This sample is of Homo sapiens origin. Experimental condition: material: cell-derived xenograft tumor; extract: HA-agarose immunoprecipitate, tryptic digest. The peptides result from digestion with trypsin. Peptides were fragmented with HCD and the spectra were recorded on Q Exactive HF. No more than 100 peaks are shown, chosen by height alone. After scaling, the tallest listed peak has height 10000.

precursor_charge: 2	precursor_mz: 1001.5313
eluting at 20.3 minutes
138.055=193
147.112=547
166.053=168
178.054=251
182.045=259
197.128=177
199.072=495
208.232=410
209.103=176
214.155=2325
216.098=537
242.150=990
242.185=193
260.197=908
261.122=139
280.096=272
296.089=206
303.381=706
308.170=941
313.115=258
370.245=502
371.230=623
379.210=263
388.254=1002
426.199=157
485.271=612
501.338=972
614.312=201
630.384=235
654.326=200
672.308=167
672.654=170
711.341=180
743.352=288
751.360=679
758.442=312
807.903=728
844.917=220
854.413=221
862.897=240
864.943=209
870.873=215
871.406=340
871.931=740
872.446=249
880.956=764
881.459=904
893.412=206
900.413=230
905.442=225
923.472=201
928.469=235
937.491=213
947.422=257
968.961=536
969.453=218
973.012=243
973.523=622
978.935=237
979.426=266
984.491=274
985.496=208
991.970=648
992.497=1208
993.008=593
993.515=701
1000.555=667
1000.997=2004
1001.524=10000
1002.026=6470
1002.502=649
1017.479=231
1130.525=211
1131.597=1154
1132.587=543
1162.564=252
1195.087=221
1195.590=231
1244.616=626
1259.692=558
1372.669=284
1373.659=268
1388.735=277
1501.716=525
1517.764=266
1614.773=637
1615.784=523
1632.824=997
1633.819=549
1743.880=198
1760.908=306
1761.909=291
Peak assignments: 147.112 y1; 260.197 y2; 388.254 y3; 501.338 y4; 630.384 y5; 758.442 y6; 1131.597 y9; 1259.692 y10; 1388.735 y11; 1517.764 y12; 1632.824 y13; 1760.908 y14; 880.956 y14 2+; 937.491 y15 2+; 242.150 b2; 370.245 b3; 485.271 b4; 614.312 b5; 743.352 b6; 1244.616 b10; 1372.669 b11; 1501.716 b12; 751.360 b12 2+; 1614.773 b13; 807.903 b13 2+; 871.931 b14 2+; 928.469 b15 2+; 242.185 y2-H2O; 371.230 y3-NH3; 1743.880 y14-NH3; 872.446 y14-NH3 2+; 854.413 b7-NH3; 984.491 b8-H2O; 214.155 a2; 1001.524 precursor 2+; 881.459 y14 2+ iso1; 985.496 b8-H2O iso1; 1002.026 precursor 2+ iso1; 1615.784 b13 iso1; 1633.819 y13 iso1; 1761.909 y14 iso1
First choice: [+57.0215]-ALKDEEKMELQEIQLK
Certainty: good, 85%
PTMs: carbamidomethylation on the N-terminus; Chemical formula: C86H148N22O30S; Precursor error: +1.4 ppm; Share of listed intensity explained: 67%; Bonds covered: 13 of 15; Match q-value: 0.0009; Species: Homo sapiens; Precursor neutral mass: 2001.048 Da